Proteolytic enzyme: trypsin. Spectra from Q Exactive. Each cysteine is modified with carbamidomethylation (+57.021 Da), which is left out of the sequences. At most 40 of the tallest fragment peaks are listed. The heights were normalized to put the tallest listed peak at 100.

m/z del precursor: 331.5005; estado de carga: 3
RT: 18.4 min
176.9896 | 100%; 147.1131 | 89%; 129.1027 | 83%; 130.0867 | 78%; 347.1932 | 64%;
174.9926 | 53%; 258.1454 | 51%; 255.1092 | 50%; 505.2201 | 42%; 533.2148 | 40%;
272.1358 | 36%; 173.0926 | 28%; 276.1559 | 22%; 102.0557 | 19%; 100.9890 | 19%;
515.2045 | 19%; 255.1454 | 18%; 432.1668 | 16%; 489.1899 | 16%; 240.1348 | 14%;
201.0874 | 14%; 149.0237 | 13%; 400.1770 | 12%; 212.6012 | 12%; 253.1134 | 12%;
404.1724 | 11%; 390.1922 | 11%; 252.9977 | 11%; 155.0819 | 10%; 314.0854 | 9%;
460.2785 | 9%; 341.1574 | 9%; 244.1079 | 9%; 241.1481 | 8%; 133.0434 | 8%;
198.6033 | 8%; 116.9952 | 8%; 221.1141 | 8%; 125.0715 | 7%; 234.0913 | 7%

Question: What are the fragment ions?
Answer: 147.1131: y1+ +K, 276.1559: y2+ +E, 347.1932: y3+ +A, 460.2785: y4+ +L, 272.1358: b2+ +DR, 432.1668: b3+ +C, 533.2148: b4+ +T, 129.1027: y1-H2O+, 130.0867: y1-NH3+, 258.1454: y2-H2O+, 255.1092: b2-NH3+, 515.2045: b4-H2O+, 404.1724: a3+, 505.2201: a4+, 173.0926: int AE-CO, 201.0874: int AE, 102.0557: imm(E), 133.0434: imm(C(cam))

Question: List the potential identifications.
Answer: DRCTLAEK (99%)

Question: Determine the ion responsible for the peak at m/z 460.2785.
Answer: Ion y4+ is the peak at m/z 460.2785: the last 4 residues (LAEK), charge 1+.

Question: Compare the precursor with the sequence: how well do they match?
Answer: Error +4.0 ppm vs. calculated m/z 331.4992.